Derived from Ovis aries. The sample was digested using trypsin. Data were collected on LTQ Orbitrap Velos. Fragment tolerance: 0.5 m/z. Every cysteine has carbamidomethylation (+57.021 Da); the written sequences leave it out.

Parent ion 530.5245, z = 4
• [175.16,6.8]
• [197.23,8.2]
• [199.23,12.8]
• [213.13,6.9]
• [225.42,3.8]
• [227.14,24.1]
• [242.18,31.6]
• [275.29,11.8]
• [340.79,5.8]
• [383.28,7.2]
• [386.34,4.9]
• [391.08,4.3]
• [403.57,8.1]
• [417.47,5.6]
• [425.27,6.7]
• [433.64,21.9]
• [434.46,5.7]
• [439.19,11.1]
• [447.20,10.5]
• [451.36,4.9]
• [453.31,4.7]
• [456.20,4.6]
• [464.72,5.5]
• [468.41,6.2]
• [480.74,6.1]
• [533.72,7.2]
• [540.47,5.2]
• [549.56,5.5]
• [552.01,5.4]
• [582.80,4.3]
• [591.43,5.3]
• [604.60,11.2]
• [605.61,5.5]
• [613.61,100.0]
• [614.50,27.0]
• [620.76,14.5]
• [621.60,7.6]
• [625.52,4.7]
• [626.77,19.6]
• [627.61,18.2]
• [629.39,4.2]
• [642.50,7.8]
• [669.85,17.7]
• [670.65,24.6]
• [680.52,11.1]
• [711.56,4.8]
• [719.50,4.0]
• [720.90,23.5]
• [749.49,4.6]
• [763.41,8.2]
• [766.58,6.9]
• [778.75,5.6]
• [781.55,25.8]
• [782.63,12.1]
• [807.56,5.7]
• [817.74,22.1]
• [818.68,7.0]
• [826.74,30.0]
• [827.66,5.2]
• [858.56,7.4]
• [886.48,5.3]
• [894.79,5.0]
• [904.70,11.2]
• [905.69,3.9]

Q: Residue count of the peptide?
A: It has 18 residues.

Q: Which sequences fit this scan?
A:
* LKPEPDTLCAEFKADEKK | 0.99

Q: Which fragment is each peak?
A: 242.18 b2+; 275.29 y2+; 386.34 y3-H2O+; 433.64 y7++; 447.20 y11+++; 451.36 b4-NH3+; 468.41 b4+; 604.60 y10-H2O++; 613.61 y10++; 626.77 y16+++; 680.52 b6+; 763.41 b7-H2O+; 781.55 b7+; 782.63 b7+ 13C; 826.74 y14++; 858.56 b15++